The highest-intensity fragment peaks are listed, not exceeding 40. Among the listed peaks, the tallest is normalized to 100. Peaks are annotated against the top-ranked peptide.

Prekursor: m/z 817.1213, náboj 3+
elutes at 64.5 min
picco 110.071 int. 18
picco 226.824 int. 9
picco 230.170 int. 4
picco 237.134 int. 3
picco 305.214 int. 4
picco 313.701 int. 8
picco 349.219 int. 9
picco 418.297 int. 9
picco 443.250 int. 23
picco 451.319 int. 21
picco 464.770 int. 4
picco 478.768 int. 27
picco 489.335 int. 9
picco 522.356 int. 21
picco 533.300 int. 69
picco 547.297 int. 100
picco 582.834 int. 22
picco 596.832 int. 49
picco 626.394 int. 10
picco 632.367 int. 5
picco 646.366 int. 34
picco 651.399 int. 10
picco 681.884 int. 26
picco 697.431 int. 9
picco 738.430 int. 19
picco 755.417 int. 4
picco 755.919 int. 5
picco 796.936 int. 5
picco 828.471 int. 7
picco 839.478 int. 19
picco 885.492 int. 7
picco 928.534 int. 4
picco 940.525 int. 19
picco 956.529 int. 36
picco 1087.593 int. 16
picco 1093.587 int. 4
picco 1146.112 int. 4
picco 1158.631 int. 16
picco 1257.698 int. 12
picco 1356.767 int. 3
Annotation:
451.319  y1 +K[TMTpro]
522.356  y2 +A
651.399  y3 +E
738.430  y4 +S
839.478  y5 +T
940.525  y6 +T
1087.593  y7 +F
1158.631  y8 +A
1257.698  y9 +V
1356.767  y10 +V
418.297  b1 +[TMTpro]-L
489.335  b2 +A
626.394  b3 +H
313.701  b3^2+
697.431  b4 +A
349.219  b4^2+
828.471  b5 +M
885.492  b6 +G
443.250  b6^2+
956.529  b7 +A
478.768  b7^2+
1093.587  b8 +H
547.297  b8^2+
596.832  b9^2+ +V
646.366  b10^2+ +V
681.884  b11^2+ +A
755.417  b12^2+ +F
796.936  b13-H2O^2+
928.534  a7
237.134  int. HV
110.071  imm H
305.214  cleaved tag
755.919  b12^2+ iso1
Peptide: [TMTpro]-LAHAMGAHVVAFTTSEAK[TMTpro]
Confidence: 0.99
Elemental formula: C97[13C]14H179N25[15N]4O30S
Error: -1.0 ppm
Matched intensity: 83%
Precursor neutral mass: 2448.342 Da
Order not shown by the fragments: none

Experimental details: Digestion protease: trypsin. The instrument was Orbitrap Fusion Lumos.